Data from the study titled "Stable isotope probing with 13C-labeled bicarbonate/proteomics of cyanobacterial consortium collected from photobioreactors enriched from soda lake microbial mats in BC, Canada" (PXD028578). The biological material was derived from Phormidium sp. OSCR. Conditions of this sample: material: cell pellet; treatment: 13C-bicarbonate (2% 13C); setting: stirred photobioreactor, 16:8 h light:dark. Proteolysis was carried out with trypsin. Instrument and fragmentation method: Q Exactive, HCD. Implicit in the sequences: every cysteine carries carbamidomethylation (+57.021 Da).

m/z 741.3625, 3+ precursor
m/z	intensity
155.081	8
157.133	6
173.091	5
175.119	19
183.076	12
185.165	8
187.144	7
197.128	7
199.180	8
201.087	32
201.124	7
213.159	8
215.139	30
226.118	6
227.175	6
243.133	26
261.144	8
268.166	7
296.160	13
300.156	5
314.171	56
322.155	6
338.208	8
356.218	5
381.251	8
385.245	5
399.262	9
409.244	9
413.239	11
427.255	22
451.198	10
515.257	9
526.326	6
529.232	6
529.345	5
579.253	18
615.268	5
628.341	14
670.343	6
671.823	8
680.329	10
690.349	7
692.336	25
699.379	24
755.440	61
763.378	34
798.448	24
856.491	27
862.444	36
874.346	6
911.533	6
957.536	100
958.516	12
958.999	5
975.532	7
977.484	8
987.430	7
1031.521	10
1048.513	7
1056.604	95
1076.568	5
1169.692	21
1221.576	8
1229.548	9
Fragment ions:
ion	m/z
y1 +R	175.119
y2 +M[+15.9949]	322.155
y3 +E	451.198
y4 +Q	579.253
y5 +I	692.336
y6 +A	763.378
y7 +V	862.444
y8 +I	975.532
y9 +T	1076.568
b2 +EI	243.133
b3 +I	356.218
b6 +ENA	670.343
y4-CH4SO	515.257
y5-CH4SO	628.341
y6-CH4SO	699.379
y7-CH4SO	798.448
y8-CH4SO	911.533
y8-NH3	958.516
b3-H2O	338.208
b12-H2O	1229.548
a2	215.139
int(ATIV)	385.245
Possible peptides:
* EIIENACSSAATIVAIQEM[+15.9949]R (almost certain, 99%)
Elemental formula: C91H156N26O34S2
Theoretical neutral mass: 2221.0719 Da
Precursor mass error: -2.8 ppm
Matched intensity: 34%
Bond coverage: 12 of 19
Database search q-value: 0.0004
Observed mass: 2221.066 Da